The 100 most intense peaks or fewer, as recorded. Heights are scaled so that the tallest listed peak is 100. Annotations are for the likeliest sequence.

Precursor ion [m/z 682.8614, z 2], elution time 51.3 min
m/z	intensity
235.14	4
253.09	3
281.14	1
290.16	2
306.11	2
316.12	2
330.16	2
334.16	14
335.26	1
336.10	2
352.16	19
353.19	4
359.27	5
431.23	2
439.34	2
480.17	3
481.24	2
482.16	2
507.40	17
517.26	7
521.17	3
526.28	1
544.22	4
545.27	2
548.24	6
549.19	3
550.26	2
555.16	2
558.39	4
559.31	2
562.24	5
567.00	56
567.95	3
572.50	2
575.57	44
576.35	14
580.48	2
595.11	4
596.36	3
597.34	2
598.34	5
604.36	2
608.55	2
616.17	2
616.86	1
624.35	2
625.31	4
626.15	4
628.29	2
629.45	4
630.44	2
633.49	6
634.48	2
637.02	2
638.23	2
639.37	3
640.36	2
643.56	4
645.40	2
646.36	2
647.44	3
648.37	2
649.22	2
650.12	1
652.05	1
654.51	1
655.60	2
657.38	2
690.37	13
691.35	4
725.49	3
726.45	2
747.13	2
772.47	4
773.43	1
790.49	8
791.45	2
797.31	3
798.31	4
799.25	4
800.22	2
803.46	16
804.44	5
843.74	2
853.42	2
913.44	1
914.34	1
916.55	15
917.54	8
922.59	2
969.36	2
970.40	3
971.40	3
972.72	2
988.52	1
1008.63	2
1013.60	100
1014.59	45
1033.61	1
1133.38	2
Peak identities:
ion	m/z
y3	359.27
y6	690.37
y7	803.46
y8	916.55
y9	1013.60
y9²⁺	507.40
b3	352.16
b5	562.24
b7	790.49
y5-NH3	558.39
y10-H2O²⁺	567.00
b3-H2O	334.16
b4-H2O	431.23
b5-H2O	544.22
b6-H2O	657.38
b7-H2O	772.47
a6	647.44
y10²⁺ or y5	575.57
b3 13C	353.19
b5-H2O 13C	545.27
y5-NH3 13C	559.31
y6 13C	691.35
b7-H2O 13C	773.43
b7 13C	791.45
y7 13C	804.44
y8 13C	917.54
y9 13C	1014.59
Peptide candidates:
- VDHPLIDSEIAR (almost certain, 99%)
Modified residues: none; Elemental formula: C59H97N17O20; Theoretical neutral mass: 1363.7096 Da; Error: -1.0 ppm; Bonds covered: 6 of 11; From protein: Uracil phosphoribosyltransferase (upp, Q600B3); Neutral mass: 1363.708 Da; Stretches of unproven order: V1-H3, S8-E9, I10-R12

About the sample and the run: Organisms in this study: Mesomycoplasma hyopneumoniae 232 and Mycoplasma feriruminatoris. Experimental condition: strain: 232; material: cells; medium: Hayflick medium without glucose with 0.5% sodium pyruvate; time: 48 h growth. Enzyme: trypsin. The instrument was LTQ Orbitrap Velos, and the fragmentation method was CID. Fragment tolerance: 0.5 m/z.